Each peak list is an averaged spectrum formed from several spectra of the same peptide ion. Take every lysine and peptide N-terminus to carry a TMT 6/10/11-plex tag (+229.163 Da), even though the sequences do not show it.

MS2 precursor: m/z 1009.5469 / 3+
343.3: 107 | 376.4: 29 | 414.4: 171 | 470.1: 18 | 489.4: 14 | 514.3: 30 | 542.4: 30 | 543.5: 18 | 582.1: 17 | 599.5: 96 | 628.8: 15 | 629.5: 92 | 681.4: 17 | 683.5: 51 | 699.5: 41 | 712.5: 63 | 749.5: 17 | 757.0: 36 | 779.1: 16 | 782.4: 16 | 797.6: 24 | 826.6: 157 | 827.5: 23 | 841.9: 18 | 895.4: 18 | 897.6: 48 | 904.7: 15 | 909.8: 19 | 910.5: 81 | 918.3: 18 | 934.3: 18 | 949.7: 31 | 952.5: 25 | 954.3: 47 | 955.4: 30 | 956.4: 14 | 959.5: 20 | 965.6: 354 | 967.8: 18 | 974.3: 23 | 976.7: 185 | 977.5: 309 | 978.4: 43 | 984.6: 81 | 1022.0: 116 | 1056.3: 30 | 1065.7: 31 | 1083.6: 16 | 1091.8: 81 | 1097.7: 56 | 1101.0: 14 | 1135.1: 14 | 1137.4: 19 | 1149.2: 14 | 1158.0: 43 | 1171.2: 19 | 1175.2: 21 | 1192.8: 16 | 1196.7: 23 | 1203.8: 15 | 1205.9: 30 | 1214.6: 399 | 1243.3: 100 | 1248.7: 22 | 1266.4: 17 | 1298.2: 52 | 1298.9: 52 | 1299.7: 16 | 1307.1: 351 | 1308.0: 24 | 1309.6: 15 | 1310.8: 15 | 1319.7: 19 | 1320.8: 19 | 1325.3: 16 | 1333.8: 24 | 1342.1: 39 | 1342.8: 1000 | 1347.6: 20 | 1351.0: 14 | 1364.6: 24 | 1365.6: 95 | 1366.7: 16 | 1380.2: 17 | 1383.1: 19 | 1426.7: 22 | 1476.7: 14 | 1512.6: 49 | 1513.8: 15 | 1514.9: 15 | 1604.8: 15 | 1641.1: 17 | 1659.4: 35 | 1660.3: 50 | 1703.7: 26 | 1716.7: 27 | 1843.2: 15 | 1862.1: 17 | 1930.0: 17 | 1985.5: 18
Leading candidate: ANVDPALVQEVFFGNVLSANLGQAPAR [near certain, 99%]
Mods: only the fixed ones
Elemental formula: C133[13C]4H217N36[15N]O40
Calculated monoisotopic mass: 3025.6188 Da
Peak assignments: 1342.8 [b24^2], 1214.6 [b21^2], 965.6 [b16^2], 1307.1 [y25^2 or b23^2], 414.4 [y4], 826.6 [y8], 1022.0 [b17^2], 343.3 [y3], 1243.3 [b22^2], 599.5 [y6], 629.5 [b4], 984.6 [y10], 910.5 [b7], 712.5 [y7], 1097.7 [y11], 683.5 [b11^2], 897.6 [y9], 757.0 [b12^2], 1065.7 [b18^2], 542.4 [y5], 514.3 [b3], 1205.9 [b21-H2O^2], 797.6 [b6], 1333.8 [b24-H2O^2], 1196.7 [y12], 827.5 [y8 13C], 1514.9 [y15]

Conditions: Origin (species): Zea mays. The fragmentation method was CID. Expect fragment mass errors of up to 0.5 m/z.